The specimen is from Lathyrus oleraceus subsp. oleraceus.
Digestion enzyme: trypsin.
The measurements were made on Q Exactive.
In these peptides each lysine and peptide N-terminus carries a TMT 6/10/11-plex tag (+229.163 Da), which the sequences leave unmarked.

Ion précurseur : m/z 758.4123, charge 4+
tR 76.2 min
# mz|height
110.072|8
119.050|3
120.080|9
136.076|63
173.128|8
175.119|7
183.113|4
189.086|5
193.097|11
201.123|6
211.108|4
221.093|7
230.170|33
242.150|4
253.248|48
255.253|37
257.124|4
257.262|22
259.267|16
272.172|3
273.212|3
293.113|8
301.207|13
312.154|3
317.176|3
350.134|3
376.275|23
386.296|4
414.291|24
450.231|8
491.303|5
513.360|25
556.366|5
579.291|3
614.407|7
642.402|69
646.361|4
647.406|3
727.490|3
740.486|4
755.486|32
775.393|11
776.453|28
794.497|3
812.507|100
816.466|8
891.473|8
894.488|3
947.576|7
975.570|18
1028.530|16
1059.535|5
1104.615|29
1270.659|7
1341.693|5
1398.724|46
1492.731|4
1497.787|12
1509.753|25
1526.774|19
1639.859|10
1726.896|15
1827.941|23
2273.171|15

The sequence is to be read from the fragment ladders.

Precursor m/z 758.4123, charge 4+, neutral mass 3029.620 Da.

From a start of water plus a proton (19.018), the y ions read from the C-terminal end:
y1 376.275: +357.257 = K(+229.16)
y2 491.303: +115.028 = D
y3 647.406: +156.103 = R
y4 776.453: +129.047 = E
y5 891.473: +115.020 = D
y6 1028.530: +137.057 = H
y8 1270.659: +242.129 = a gap that could be E + L/I
y9 1341.693: +71.034 = A
y10 1398.724: +57.031 = G
y11 1526.774: +128.050 = Q
y12 1639.859: +113.085 = L/I
y13 1726.896: +87.037 = S
y14 1827.941: +101.045 = T
Delta (MH+ - last y): 1202.69 = an unread stretch

b ions in order from the N-terminus, measured from a proton (1.007):
b1 301.207: +300.200 = A with the terminal +229.16
b2 414.291: +113.084 = L/I
b3 513.360: +99.069 = V
b4 642.402: +129.042 = E
b5 755.486: +113.084 = L/I
b6 812.507: +57.021 = G
b7 975.570: +163.063 = Y
b8 1104.615: +129.045 = E

Between the cleavages of b 1104.615 and y 1827.941, by the precursor mass: 99.08 = V

So far the sequence reads ALVELGYEVTSLQGA(242.129 Da)HDERDK, with masses in place of the unread parts. Mass does not tell L from I, so L stands for either.

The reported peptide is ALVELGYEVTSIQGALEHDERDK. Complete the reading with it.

Gap 242.129 -> LE (242.127)
Whole peptide: calculated 3029.608 Da, measured 3029.620.

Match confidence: very high
Annotation:
y1+	376.275
y2+	491.303
y3+	647.406
y4+	776.453
y5+	891.473
y6+	1028.530
y7++	579.291
y8+	1270.659
y9+	1341.693
y10+	1398.724
y11+	1526.774
y12+	1639.859
y13+	1726.896
y14+	1827.941
b1+	301.207
b2+	414.291
b3+	513.360
b4+	642.402
b5+	755.486
b6+	812.507
b7+	975.570
b8+	1104.615
y11-NH3+	1509.753
b6-H2O+	794.497
a1+	273.212
a2+	386.296
a4+	614.407
a5+	727.490
a7+	947.576
internal VT-CO	173.128
internal VT-H2O	183.113
internal TS	189.086
internal GY-CO	193.097
internal VT	201.123
internal GY	221.093
internal IQ	242.150
internal QGA	257.124
internal YE	293.113
internal GYE	350.134
immonium H	110.072
immonium Y	136.076
tag ion	230.170